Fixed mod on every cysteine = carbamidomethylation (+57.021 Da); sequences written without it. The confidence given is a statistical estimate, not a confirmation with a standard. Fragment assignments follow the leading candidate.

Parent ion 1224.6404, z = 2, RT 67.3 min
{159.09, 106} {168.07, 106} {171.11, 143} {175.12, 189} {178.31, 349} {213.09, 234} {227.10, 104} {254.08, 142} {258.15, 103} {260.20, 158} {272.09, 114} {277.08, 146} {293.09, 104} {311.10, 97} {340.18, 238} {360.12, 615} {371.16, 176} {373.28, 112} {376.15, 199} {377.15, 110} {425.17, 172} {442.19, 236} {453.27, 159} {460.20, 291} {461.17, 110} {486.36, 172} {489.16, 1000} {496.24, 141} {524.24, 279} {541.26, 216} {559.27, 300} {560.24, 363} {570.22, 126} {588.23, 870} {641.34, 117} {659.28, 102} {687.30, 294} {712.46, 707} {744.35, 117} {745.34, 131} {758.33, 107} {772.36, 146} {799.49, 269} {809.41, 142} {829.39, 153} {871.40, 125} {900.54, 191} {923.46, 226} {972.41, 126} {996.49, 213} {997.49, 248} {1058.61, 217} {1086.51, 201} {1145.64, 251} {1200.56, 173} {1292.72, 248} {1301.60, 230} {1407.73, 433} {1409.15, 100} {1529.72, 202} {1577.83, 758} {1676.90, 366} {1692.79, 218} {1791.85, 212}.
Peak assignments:
internal PDM[Oxidation]E 489.16
internal PDM[Oxidation]EV 588.23
y_15 1577.83
y_6 712.46
internal PDM[Oxidation] 360.12
y_13 1407.73
y_16 1676.90
internal PDM[Oxidation]EVV 687.30
y_7 799.49
y_11 1145.64
y_12 1292.72
internal PEL 340.18
y_10 1058.61
internal M[Oxidation]EV 376.15
y_8 900.54
y_4 486.36
internal PELL 453.27
y_2 260.20
b_7 772.36
y_3 373.28
Candidate sequences:
* ALPDM[Oxidation]EVVGLN[Deamidated]FSSATSPELLLK (98%)
Modifications: oxidation on M5 and deamidation on N11
Share of listed intensity explained: 49%
Bonds covered: 12 of 22
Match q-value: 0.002
Neutral mass: 2447.266 Da
Residues whose order the peaks leave open: A1-V7, G9-L10, S14-A15, P18-E19, L22-K23

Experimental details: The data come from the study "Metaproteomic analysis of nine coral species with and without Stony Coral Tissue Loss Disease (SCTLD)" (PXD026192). Sample conditions: organism: Meandrina meandrites; material: coral nubbin (tissue with skeleton). Digested with trypsin. The data come from Orbitrap Fusion Lumos.